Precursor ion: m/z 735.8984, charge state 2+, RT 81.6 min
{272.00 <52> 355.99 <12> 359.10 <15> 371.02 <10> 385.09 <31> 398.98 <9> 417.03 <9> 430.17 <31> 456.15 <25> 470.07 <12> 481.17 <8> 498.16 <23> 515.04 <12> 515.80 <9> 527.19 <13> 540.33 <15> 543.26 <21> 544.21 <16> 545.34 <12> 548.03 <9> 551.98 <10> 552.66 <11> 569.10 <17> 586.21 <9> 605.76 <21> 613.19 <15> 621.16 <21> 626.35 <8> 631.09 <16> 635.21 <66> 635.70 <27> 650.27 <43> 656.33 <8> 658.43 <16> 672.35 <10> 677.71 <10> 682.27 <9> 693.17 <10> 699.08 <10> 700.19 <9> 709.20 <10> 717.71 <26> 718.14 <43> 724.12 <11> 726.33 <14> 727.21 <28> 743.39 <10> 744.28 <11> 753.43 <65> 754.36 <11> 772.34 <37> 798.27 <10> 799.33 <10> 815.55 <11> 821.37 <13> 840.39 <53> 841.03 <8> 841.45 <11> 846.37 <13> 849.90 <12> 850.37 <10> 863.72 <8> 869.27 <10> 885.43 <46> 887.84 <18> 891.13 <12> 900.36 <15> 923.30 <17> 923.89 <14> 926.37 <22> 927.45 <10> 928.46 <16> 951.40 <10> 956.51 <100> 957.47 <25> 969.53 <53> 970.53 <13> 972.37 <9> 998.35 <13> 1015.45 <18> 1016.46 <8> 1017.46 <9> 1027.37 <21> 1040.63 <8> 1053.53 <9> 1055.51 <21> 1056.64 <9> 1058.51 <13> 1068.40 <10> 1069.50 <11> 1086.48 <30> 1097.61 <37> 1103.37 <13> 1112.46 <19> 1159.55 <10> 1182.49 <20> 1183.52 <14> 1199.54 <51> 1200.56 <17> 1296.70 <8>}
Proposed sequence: EMIQESPILAAIR
Confidence: almost certain, 99%
Calculated monoisotopic mass: 1469.7912 Da | Precursor mass error: -6.1 ppm
Matched peaks: 355.99 -> b_3-18 | 359.10 -> y_3 | 430.17 -> y_4 | 543.26 -> y_5 | 605.76 -> y_11^2 | 613.19 -> b_5-18 | 631.09 -> b_5 | 656.33 -> y_6 | 718.14 -> b_6 | 753.43 -> y_7 | 754.36 -> y_7 M+1 | 798.27 -> b_7-17 | 840.39 -> y_8 | 928.46 -> b_8 | 969.53 -> y_9 | 970.53 -> y_9 M+1 | 1097.61 -> y_10 | 1112.46 -> b_10 | 1296.70 -> b_12

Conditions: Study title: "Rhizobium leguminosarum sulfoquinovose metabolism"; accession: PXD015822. The sample was obtained from Rhizobium cf. leguminosarum. Conditions of this sample: material: whole cell lysate; treatment: sulfoquinovose. Enzyme used for proteolysis: trypsin. Fragmentation by CID; spectra measured on LTQ Orbitrap Elite. Fragments were measured at unit resolution, so match them within 0.5 m/z.